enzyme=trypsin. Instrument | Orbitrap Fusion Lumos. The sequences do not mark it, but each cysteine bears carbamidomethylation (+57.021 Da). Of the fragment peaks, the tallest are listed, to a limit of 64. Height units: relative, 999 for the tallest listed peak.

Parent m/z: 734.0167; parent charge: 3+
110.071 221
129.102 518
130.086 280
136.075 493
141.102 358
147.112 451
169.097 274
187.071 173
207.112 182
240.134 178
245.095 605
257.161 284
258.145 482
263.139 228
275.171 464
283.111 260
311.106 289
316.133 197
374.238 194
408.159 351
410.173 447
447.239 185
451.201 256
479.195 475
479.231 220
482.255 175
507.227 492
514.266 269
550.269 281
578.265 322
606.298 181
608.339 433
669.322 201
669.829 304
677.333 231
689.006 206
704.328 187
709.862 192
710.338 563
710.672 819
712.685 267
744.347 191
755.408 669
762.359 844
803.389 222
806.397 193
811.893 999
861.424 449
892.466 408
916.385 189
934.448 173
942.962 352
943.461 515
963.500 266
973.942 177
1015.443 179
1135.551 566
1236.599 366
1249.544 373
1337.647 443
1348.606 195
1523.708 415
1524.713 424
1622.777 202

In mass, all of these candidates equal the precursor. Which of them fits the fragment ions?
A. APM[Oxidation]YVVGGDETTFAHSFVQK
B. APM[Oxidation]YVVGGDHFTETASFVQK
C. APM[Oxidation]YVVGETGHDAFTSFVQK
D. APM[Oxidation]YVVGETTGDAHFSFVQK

APM[Oxidation]YVVGETTGDAHFSFVQK, listed as D.

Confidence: near certain, 99%
Peak labels: {"y15²⁺": 811.893, "y14²⁺": 762.359, "y19³⁺ isotope": 710.672, "y6": 755.408, "internal PM[Oxidation]": 245.095, "y10": 1135.551, "y19³⁺": 710.338, "y1-H2O": 129.102, "y17²⁺ isotope": 943.461, "immonium Y": 136.075, "internal PM[Oxidation]YV": 507.227, "y2-NH3": 258.145, "b4": 479.195, "y2": 275.171, "y1": 147.112, "y16²⁺": 861.424, "internal M[Oxidation]YV": 410.173, "y12": 1337.647, "y5": 608.339, "y14 isotope": 1524.713, "y14": 1523.708, "y7": 892.466, "y11": 1236.599, "a2": 141.102, "y17²⁺": 942.962, "internal PM[Oxidation]Y": 408.159, "b5": 578.265, "y12²⁺ isotope": 669.829, "internal M[Oxidation]Y": 311.106, "y2-H2O": 257.161, "a5": 550.269, "y1-NH3": 130.086, "b2": 169.097, "b5-CH4SO": 514.266, "parent-CH4SO³⁺": 712.685, "y8": 963.500, "internal M[Oxidation]Y-CO": 283.111, "a4": 451.201, "b6": 677.333, "internal YV": 263.139, "immonium H": 110.071, "y15": 1622.777, "y12²⁺": 669.322, "b3": 316.133, "y3": 374.238, "internal PM[Oxidation]YVV": 606.298, "y8²⁺": 482.255, "y17-NH3²⁺": 934.448, "internal GE": 187.071}